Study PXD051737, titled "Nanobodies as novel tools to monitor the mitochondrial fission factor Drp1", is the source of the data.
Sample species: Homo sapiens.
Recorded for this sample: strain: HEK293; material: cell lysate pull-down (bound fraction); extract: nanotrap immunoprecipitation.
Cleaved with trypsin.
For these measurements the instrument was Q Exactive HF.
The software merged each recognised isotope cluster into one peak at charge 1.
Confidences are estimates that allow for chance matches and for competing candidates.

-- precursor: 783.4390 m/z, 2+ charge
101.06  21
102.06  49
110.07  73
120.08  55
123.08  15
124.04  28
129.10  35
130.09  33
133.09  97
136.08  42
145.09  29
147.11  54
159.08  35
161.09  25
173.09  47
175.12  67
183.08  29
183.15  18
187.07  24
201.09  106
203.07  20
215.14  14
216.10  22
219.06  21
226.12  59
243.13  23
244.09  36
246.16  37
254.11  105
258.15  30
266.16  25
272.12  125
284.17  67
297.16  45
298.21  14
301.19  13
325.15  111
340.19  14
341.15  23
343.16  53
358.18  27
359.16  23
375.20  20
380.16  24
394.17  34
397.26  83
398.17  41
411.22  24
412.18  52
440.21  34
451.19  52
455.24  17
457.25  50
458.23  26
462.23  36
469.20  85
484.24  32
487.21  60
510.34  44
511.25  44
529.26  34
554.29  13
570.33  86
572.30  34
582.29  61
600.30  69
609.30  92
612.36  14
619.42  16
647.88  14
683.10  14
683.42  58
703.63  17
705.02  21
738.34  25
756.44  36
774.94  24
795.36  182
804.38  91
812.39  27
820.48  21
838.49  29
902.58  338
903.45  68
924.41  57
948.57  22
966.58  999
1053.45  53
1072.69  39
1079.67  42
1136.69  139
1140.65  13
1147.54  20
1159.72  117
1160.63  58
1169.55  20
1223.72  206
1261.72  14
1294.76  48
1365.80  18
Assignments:
y1 147.11
y2 284.17
y3 397.26
y4 510.34
y6 756.44
y8 966.58
y9 1079.67
y10 1136.69
y11 1223.72
y11^2 612.36
y12 1294.76
y12^2 647.88
y13 1365.80
b2 201.09
b3 272.12
b4 343.16
b6 487.21
b7 600.30
y1-H2O 129.10
y1-NH3 130.09
y2-H2O 266.16
y8-CH4SO 902.58
y10-CH4SO 1072.69
y11-CH4SO 1159.72
b2-H2O 183.08
b3-H2O 254.11
b4-H2O 325.15
b5-H2O 412.18
b6-H2O 469.20
b7-H2O 582.29
a1 102.06
a2 173.09
a7 572.30
internal-AS 159.08
internal-ASG 216.10
internal-SGL 258.15
internal-PLM(+15.99) 358.18
internal-PLM(+15.99)V 457.25
internal-PLM(+15.99)VI 570.33
internal-PLM(+15.99)VII 683.42
imm. H 110.07
First choice: EAAASGLPLM(+15.99)VIIHK
Est. probability: 99%
Modified residues: oxidation on M10 | Elemental formula: C70H120N18O20S | Mass error: -0.8 ppm | Matched intensity: 64% | Backbone bonds with an ion: 11 of 14 | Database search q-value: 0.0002